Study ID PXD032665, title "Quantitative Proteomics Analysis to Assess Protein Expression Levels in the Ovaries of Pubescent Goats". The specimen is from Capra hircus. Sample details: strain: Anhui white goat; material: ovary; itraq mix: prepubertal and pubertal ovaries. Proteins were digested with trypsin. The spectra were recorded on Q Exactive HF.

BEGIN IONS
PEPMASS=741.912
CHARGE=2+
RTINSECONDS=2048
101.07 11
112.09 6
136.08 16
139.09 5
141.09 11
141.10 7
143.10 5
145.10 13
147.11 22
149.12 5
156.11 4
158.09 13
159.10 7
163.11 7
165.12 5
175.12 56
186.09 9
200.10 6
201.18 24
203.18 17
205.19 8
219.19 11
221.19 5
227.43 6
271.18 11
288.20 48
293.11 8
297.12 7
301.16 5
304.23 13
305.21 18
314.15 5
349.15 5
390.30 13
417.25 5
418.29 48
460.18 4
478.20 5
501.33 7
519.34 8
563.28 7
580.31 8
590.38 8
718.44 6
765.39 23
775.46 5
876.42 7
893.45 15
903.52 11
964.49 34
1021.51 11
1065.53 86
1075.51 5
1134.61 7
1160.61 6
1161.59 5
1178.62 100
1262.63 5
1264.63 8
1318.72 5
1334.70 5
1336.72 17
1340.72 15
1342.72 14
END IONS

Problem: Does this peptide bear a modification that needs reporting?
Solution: Yes, namely an iTRAQ 8-plex tag on the N-terminus.

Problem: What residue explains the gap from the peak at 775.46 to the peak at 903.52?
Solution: Gap 128.06: glutamine (Q), residue mass 128.06.

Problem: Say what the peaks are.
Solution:
* 175.12 = y(1)
* 288.20 = y(2)
* 417.25 = y(3)
* 580.31 = y(4)
* 765.39 = y(6)
* 893.45 = y(7)
* 964.49 = y(8)
* 1065.53 = y(9)
* 418.29 = b(1)
* 519.34 = b(2)
* 590.38 = b(3)
* 718.44 = b(4)
* 775.46 = b(5)
* 903.52 = b(6)
* 158.09 = y(1)-NH3
* 271.18 = y(2)-NH3
* 563.28 = y(4)-NH3
* 876.42 = y(7)-NH3
* 501.33 = b(2)-H2O
* 390.30 = a(1)
* 186.09 = internal QG
* 200.10 = internal AQ
* 293.11 = internal YE
* 314.15 = internal QGQ
* 349.15 = internal GQY
* 101.07 = immonium Q
* 112.09 = immonium R-NH3
* 136.08 = immonium Y

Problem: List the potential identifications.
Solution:
* (itraq8)-ITAQGQYELR [almost certain, 99%]

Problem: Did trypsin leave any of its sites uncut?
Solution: None were missed.

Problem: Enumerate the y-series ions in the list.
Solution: y1, y2, y3, y4, y6, y7, y8 and y9.